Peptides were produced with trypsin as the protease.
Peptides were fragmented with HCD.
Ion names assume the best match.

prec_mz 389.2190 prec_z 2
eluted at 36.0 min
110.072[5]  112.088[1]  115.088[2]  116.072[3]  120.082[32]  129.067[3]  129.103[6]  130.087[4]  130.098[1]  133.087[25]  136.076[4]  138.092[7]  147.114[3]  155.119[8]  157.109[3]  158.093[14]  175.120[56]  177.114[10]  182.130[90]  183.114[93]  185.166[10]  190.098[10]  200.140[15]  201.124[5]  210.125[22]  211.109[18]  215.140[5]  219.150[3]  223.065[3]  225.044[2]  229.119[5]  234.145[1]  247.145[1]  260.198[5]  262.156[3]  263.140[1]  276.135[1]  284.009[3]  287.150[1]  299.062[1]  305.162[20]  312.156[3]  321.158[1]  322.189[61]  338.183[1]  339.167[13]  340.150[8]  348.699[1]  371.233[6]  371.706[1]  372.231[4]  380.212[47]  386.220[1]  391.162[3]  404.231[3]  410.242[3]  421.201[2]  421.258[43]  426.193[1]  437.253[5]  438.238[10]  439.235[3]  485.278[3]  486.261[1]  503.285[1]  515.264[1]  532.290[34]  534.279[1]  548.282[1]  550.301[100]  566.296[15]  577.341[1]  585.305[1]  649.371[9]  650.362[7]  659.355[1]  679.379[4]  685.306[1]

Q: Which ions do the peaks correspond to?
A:
mz,ion
175.120,y(1)
322.189,y(2)
421.258,y(3)
550.301,y(4)
649.371,y(5)
157.109,y(1)-H2O
158.093,y(1)-NH3
305.162,y(2)-NH3
404.231,y(3)-NH3
532.290,y(4)-H2O
210.125,b(2)-H2O
211.109,b(2)-NH3
339.167,b(3)-H2O
340.150,b(3)-NH3
438.238,b(4)-H2O
585.305,b(5)-H2O
200.140,a(2)
380.212,precursor-H2O^2
201.124,int. VE-CO
219.150,int. VF-CO
229.119,int. VE
247.145,int. VF
112.088,imm R-NH3
120.082,imm F

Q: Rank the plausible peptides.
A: QVEVFR (secure)

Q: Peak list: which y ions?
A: y1, y2, y3, y4 and y5.